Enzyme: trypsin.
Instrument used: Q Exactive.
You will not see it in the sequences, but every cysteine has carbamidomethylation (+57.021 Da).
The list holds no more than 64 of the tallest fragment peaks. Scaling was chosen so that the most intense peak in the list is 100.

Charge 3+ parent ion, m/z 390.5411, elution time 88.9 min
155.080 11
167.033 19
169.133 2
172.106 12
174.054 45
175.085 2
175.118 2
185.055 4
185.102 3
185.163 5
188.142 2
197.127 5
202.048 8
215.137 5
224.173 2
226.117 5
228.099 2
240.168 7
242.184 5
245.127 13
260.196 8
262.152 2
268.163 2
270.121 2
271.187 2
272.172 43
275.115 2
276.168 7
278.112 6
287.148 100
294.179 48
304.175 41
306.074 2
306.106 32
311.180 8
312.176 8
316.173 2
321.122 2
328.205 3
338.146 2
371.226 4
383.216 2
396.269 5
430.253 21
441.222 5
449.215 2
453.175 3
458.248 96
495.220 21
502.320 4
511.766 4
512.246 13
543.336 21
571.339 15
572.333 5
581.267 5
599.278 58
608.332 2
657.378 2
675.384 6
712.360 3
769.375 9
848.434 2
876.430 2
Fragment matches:
- y2, 294.179
- y3, 512.246
- y4, 599.278
- y5, 712.360
- y6, 769.375
- y8++, 511.766
- b2, 304.175
- b4, 458.248
- b7, 876.430
- y2-H2O, 276.168
- y3-NH3, 495.220
- y4-H2O, 581.267
- b2-NH3, 287.148
- b3-H2O, 383.216
- b4-NH3, 441.222
- a4, 430.253
- a7, 848.434
- int(PG), 155.080
- int(PGL), 268.163
- int(SW(+31.99)-CO), 278.112
- int(SW(+31.99)), 306.106
- int(RPG), 311.180
- int(SW(+31.99)F), 453.175
Candidate peptides:
  FRPGLSW(+31.99)FK (prob. 0.90)
Modified residues: dioxidation on W7
Elemental formula: C57H80N14O13
Bonds covered: 7 of 8
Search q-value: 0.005
Stretches of unproven order: F8-K9